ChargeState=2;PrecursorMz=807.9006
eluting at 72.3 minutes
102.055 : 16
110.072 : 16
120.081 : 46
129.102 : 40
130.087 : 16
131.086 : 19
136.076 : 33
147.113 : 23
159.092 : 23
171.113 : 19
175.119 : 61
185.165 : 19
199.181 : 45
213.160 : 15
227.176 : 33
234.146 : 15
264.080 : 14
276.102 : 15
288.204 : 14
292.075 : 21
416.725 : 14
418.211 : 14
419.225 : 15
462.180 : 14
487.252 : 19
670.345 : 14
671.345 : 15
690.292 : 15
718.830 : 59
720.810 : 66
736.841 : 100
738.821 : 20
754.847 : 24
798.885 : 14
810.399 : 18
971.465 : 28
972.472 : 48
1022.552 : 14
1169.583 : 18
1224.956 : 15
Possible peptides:
1) GAM(+15.99)GIM(+15.99)LVYDITNGK	highly likely, 90%
Precursor mass error: +4.5 ppm; Explained intensity: 21%; Backbone bonds with an ion: 6 of 14; Protein's organism: Homo sapiens
Peak labels: 129.102 [y1-H2O], 136.076 [immonium Y], 147.113 [y1], 810.399 [y7], 1169.583 [y10], 130.087 [y1-NH3], 419.225 [y4], 276.102 [b3], 798.885 [precursor-H2O 2+], 1022.552 [y9], 670.345 [y12 2+]

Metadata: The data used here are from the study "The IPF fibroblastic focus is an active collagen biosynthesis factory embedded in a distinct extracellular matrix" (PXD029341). organism=Homo sapiens. Laser capture microdissection coupled proteomics of lung tissue regions from idiopathic pulmonary fibrosis (IPF) specimens: fibroblastic focus, mature scar and adjacent alveoli, compared with alveoli from non-fibrotic controls. The study asks how protein composition differs between these spatial regions. Protein digestion was performed with trypsin. How were the spectra acquired? On Q Exactive HF, using HCD.